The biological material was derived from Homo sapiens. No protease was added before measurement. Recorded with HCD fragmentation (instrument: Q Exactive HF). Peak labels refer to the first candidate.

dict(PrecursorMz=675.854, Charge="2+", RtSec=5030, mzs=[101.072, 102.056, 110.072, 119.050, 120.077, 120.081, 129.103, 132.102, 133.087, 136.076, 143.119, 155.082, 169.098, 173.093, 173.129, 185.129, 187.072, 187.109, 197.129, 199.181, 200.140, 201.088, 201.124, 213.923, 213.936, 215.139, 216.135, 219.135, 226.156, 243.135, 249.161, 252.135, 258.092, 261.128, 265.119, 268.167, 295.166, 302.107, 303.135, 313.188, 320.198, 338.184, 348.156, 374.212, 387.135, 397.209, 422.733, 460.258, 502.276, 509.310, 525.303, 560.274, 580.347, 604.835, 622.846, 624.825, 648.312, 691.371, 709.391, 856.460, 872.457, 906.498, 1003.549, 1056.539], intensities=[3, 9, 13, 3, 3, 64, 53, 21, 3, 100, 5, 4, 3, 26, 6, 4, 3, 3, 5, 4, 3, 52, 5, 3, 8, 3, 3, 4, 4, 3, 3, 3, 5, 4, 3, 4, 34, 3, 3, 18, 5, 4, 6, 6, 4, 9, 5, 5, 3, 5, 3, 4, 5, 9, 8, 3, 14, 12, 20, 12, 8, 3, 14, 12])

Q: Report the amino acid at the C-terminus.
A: Leucine or isoleucine (L/I)

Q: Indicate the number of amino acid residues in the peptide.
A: Residues: 12.

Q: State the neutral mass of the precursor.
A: 1349.693 Da, found by subtracting 1.00728 from the m/z and multiplying the difference by 2.

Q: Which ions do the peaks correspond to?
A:
y_1 +L: 132.102
y_2 +Y: 295.166
y_6: 691.371
y_8 +SK: 906.498
y_9 +P: 1003.549
y_9^2+: 502.276
b_2 +AE: 201.088
b_3 +F: 348.156
b_8: 856.460
b_10 +AE: 1056.539
a_2: 173.093
PV internal: 197.129
SK internal: 216.135
KP internal: 226.156
PVA internal: 268.167
PSK internal: 313.188
PVAE internal: 397.209
FPSK internal: 460.258
PSKPV internal: 509.310
PVAEY internal: 560.274
PSKPVA internal: 580.347
Imm-E: 102.056
Imm-F: 120.081
Imm-Y: 136.076

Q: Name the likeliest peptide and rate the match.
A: AEFPSKPVAEYL
P(correct): 99%

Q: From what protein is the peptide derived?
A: Transcription factor AP-2 gamma (TFAP2C, Q92754), residues 323 to 334.

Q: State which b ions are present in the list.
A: b2, b3, b8 and b10.

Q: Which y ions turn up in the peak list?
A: y1, y2, y6, y8 and y9.